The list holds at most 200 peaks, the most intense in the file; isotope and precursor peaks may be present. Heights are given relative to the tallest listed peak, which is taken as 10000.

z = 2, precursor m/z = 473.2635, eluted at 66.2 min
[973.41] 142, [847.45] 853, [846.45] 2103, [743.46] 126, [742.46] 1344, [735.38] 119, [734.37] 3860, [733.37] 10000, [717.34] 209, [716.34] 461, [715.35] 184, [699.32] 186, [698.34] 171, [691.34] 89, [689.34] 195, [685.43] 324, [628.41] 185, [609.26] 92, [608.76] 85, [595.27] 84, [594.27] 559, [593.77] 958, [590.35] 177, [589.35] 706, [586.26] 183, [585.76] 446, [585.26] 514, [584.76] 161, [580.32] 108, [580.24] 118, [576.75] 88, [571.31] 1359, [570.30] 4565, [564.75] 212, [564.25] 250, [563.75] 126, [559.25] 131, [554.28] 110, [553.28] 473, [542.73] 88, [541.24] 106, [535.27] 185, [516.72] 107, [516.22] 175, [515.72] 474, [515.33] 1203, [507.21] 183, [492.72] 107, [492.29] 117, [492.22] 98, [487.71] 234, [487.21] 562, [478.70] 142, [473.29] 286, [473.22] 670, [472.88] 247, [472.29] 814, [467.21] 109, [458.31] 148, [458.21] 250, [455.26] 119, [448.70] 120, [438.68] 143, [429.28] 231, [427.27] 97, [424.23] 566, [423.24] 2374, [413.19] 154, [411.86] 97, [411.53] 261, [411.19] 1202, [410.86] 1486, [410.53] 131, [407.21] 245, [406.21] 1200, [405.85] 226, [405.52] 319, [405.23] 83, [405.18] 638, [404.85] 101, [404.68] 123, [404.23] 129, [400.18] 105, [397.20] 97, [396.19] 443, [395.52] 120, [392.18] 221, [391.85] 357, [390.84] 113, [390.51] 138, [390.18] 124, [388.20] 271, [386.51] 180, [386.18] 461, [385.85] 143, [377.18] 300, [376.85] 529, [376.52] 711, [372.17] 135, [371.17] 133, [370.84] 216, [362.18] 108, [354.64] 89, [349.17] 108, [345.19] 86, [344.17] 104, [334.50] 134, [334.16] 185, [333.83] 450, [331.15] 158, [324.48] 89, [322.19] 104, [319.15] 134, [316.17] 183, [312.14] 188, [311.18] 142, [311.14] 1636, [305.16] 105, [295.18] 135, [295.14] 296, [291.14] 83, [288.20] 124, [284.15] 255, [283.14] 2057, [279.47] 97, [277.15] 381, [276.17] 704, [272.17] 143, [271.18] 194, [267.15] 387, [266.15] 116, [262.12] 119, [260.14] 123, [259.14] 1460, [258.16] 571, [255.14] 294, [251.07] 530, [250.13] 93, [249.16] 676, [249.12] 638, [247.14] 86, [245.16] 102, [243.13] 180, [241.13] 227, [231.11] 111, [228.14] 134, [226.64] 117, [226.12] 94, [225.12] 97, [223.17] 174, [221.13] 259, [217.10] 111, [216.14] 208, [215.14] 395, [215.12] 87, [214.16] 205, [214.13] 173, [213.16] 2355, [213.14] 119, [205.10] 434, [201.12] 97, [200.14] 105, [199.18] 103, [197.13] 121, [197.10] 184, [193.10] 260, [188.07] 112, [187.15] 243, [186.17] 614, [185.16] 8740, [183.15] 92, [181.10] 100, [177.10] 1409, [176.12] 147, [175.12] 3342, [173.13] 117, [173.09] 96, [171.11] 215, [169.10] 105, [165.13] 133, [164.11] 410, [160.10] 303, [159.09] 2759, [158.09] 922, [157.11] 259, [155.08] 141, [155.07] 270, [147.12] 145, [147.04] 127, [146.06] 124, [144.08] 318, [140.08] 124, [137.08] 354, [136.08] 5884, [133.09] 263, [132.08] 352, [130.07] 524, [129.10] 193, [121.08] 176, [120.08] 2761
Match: VLYFFTR
Assignment confidence: 0.99
PTMs: none
Mass error: +0.5 ppm
Intensity explained: 62%
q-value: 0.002
Protein match: Phosphoacetylglucosamine mutase (PTSG_09317, F2UMA3)
Taxon: Salpingoeca rosetta
Precursor neutral mass: 944.512 Da
Order not fixed by the main ion series: none
Interpreted peaks: F immonium = 120.08, F immonium 13C = 121.08, Y immonium = 136.08, Y immonium 13C = 137.08, y1-H2O = 157.11, y1-NH3 = 158.09, y1 = 175.12, y1 13C = 176.12, a2 = 185.16, a2 13C = 186.17, b2 = 213.16, b2 13C = 214.16, internal-FT-CO = 221.13, internal-FT-H2O = 231.11, internal-FT = 249.12, internal-LY-CO = 249.16, internal-FT 13C = 250.13, y2-H2O = 258.16, y2-NH3 = 259.14, y2-NH3 13C = 260.14, internal-FF-CO = 267.15, y2 = 276.17, internal-LY = 277.15, internal-YF-CO = 283.14, internal-YF-CO 13C = 284.15, internal-FF = 295.14, internal-YF = 311.14, internal-YF 13C = 312.14, y3-H2O = 405.23, y3-NH3 = 406.21, y3-NH3 13C = 407.21, y3 = 423.24, y3 13C = 424.23, internal-YFF = 458.21, y4-NH3 = 553.28, y4-NH3 13C = 554.28, internal-YFFT = 559.25, y4 = 570.30, y4 13C = 571.31, y5-H2O = 715.35, y5-NH3 = 716.34, y5-NH3 13C = 717.34, y5 = 733.37, y5 13C = 734.37, y5 13C2 = 735.38, y6 = 846.45, y6 13C = 847.45

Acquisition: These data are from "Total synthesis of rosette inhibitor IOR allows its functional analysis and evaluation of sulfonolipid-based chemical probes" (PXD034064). The peptides result from digestion with trypsin.